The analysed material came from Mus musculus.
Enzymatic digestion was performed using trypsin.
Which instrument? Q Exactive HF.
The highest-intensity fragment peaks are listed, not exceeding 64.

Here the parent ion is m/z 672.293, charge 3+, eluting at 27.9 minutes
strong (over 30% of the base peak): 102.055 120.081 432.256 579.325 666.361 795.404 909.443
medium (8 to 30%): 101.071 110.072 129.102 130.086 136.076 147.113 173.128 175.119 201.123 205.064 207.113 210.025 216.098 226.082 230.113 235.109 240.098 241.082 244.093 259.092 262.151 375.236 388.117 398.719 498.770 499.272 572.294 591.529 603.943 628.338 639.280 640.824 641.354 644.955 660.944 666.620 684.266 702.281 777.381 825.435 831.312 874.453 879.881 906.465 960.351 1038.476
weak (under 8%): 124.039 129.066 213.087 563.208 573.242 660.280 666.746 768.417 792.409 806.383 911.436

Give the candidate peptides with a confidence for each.
QEM[Oxidation]GKEEEENESFGLSR
Assignment confidence: 0.99
Not ruled out: none close

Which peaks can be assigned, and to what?
| m/z | ion |
|---|---|
| 101.071 | a_1 |
| 102.055 | immonium E |
| 120.081 | immonium F |
| 173.128 | int(LS-CO) |
| 175.119 | y_1 |
| 201.123 | int(LS) |
| 205.064 | int(M[Oxidation]G) |
| 207.113 | int(SF-CO) |
| 216.098 | int(EN-CO) |
| 226.082 | int(EN-H2O) |
| 230.113 | a_2 |
| 235.109 | int(SF) |
| 240.098 | b_2-H2O |
| 241.082 | b_2-NH3 |
| 244.093 | int(EN) |
| 259.092 | int(EE) |
| 262.151 | y_2 |
| 375.236 | y_3 |
| 388.117 | b_3-NH3 |
| 432.256 | y_4 |
| 573.242 | b_5-NH3 |
| 579.325 | y_5 |
| 666.361 | y_6 |
| 666.620 | parent-NH3^3 |
| 666.746 | b_11-NH3^2 |
| 702.281 | b_6-NH3 |
| 777.381 | y_7-H2O |
| 795.404 | y_7 |
| 831.312 | b_7-NH3 |
| 909.443 | y_8 |
| 960.351 | b_8-NH3 |
| 1038.476 | y_9 |